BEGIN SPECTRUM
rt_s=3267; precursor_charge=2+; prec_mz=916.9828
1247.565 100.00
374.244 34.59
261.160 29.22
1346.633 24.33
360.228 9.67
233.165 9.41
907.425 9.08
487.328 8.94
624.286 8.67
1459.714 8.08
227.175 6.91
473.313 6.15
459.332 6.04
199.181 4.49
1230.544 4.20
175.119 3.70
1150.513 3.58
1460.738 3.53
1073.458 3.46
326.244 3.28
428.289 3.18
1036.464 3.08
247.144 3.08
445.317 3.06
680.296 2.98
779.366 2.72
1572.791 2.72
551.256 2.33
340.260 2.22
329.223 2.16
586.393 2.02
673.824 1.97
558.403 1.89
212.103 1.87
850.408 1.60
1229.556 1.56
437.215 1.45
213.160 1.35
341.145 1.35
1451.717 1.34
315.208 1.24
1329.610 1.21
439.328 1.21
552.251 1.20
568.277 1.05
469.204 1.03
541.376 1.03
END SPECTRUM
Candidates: {"FLLIVPNEGAVENFDR": "99%"}
PTMs: none | Intensity explained: 88% | Bonds covered: 13 of 15 | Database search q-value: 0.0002 | Measured neutral mass: 1831.951 Da | Stretches of unproven order: F1-L2, F14-D15
Matched peaks: y_1+ (175.12), internal LL-CO (199.18), internal PN (212.10), internal IV (213.16), internal LL (227.18), a_2+ (233.17), b_2+ (261.16), internal LIV (326.24), internal LLI (340.26), internal PNE (341.15), b_3+ (374.24), y_3+ (437.22), internal LLIV (439.33), a_4+ (459.33), internal PNEGA (469.20), b_4+ (487.33), y_4+ (551.26), a_5+ (558.40), b_5+ (586.39), y_11++ (624.29), y_12++ (673.82), y_5+ (680.30), y_6+ (779.37), y_7+ (850.41), y_8+ (907.43), y_9+ (1036.46), y_10+ (1150.51), y_11-H2O+ (1229.56), y_11-NH3+ (1230.54), y_11+ (1247.57), y_12-NH3+ (1329.61), y_12+ (1346.63), y_13+ (1459.71), y_14+ (1572.79)

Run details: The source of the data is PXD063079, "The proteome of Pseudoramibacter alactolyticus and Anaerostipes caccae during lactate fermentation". The study covers Anaerostipes caccae and Pseudoramibacter alactolyticus. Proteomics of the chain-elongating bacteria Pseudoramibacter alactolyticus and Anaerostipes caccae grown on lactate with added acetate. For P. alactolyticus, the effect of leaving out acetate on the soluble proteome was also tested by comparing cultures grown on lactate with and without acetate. Experimental condition: material: cells; time: mid-exponential phase. Proteolysis was carried out with trypsin. Which instrument and fragmentation? Q Exactive and HCD.